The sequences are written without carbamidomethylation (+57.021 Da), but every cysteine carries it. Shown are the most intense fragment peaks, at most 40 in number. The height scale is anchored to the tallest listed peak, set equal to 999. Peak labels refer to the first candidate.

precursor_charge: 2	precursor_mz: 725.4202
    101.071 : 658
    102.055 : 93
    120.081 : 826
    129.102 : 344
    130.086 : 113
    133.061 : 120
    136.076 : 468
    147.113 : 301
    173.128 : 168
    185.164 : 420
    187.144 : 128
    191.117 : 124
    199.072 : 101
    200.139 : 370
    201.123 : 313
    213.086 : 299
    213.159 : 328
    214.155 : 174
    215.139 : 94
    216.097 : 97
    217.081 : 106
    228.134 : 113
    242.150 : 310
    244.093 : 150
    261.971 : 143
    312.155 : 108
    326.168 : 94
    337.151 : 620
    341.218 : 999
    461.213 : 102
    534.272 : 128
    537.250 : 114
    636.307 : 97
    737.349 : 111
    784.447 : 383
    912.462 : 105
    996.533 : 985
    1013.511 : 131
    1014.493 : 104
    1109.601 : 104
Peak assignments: 101.071 is Q immonium, 129.102 is y1-18, 130.086 is y1-17, 147.113 is y1, 185.164 is a2, 213.159 is b2, 326.168 is int IPD, 341.218 is b3, 784.447 is y7, 996.533 is y9
Best hit: LVQIPDPLDQAIK, strong, 90%
Modifications: none; Elemental formula: C66H112N16O20; Calculated mass: 1448.8239 Da; Intensity explained: 44%; Bond coverage: 5 of 12; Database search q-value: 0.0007; Protein match: N-alpha-acetyltransferase 15, NatA auxiliary subunit (TRIADDRAFT_25871, B3RYH3); Residues: 634-646; Precursor neutral mass: 1448.826 Da; Order taken from the database: L1-V2, P5-D6, P7-I12

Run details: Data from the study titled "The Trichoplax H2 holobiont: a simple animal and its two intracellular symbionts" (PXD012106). The biological source of the sample is Trichoplax sp. H2. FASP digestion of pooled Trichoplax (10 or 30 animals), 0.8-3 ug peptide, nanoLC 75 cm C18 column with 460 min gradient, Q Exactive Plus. The sample: material: whole animals. The peptides result from digestion with trypsin. The experiment used HCD for fragmentation.